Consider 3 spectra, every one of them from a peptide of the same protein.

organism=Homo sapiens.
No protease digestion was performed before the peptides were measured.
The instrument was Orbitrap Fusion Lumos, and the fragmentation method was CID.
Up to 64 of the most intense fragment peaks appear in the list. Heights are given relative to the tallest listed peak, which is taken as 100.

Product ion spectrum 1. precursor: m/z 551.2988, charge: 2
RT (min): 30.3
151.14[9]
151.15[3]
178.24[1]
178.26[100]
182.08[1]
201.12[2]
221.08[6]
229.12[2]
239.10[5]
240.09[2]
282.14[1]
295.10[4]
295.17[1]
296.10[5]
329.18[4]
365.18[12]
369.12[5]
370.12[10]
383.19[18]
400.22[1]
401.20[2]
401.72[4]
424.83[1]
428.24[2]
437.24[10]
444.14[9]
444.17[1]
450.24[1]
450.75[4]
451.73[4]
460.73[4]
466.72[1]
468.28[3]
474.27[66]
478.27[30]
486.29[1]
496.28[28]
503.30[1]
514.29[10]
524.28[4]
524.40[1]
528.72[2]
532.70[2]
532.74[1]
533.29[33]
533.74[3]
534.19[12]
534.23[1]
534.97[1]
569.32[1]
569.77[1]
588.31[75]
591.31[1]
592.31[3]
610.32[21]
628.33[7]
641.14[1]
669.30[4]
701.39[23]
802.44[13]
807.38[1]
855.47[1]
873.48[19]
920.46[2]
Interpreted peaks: 201.12 -> a2, 229.12 -> b2, 282.14 -> b3-H2O, 329.18 -> TLN internal, 383.19 -> b4-H2O, 400.22 -> ATLN internal, 401.20 -> b4, 401.72 -> y7++, 428.24 -> y8-H2O++, 437.24 -> y8++, 474.27 -> y4, 478.27 -> y9-NH3++, 486.29 -> a5, 496.28 -> b5-H2O, 514.29 -> b5, 588.31 -> y5, 610.32 -> b6-H2O, 628.33 -> b6, 701.39 -> y6, 802.44 -> y7, 855.47 -> y8-H2O, 873.48 -> y8
Candidate sequences: {"EVATLNPTTR": 0.99}

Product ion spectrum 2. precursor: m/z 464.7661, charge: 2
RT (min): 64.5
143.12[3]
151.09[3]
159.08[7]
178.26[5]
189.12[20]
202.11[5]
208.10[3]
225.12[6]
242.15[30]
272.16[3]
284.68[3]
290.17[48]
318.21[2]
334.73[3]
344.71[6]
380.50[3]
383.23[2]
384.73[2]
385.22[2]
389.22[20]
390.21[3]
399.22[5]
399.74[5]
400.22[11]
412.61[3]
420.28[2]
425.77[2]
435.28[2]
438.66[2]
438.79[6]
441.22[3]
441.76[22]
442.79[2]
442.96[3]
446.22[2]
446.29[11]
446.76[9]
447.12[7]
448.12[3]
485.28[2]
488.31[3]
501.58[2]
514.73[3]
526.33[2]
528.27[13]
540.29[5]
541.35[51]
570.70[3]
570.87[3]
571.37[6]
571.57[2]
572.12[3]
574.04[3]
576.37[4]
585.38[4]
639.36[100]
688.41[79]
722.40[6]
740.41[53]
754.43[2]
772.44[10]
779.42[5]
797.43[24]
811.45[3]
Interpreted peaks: 159.08 -> TG internal, 189.12 -> y2, 272.16 -> y3-H2O, 290.17 -> y3, 390.21 -> b8-H2O++, 399.22 -> b8++, 441.22 -> b4, 488.31 -> y5, 540.29 -> b5, 639.36 -> b6, 722.40 -> b7-H2O, 740.41 -> b7, 754.43 -> y7-H2O, 772.44 -> y7, 779.42 -> b8-H2O, 797.43 -> b8
Candidate sequences: {"GVFHVVTGL": 0.99}

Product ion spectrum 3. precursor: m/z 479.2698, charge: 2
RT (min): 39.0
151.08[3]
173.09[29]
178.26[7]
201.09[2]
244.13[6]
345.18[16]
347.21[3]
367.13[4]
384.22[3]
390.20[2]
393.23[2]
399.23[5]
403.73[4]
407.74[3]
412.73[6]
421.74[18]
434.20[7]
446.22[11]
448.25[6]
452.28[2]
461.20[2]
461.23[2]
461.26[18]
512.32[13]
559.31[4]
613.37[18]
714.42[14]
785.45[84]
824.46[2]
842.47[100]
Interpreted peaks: 173.09 -> y2, 244.13 -> y3, 345.18 -> y4, 384.22 -> b7-H2O++, 393.23 -> b7++, 399.23 -> b3, 412.73 -> b8-H2O++, 421.74 -> b8++, 446.22 -> y5, 512.32 -> b4, 559.31 -> y6, 613.37 -> b5, 714.42 -> b6, 785.45 -> b7, 824.46 -> b8-H2O, 842.47 -> b8
Candidate sequences: {"REILTTAGP": 0.99}

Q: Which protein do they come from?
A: Stabilin-1 (STAB1, Q9NY15).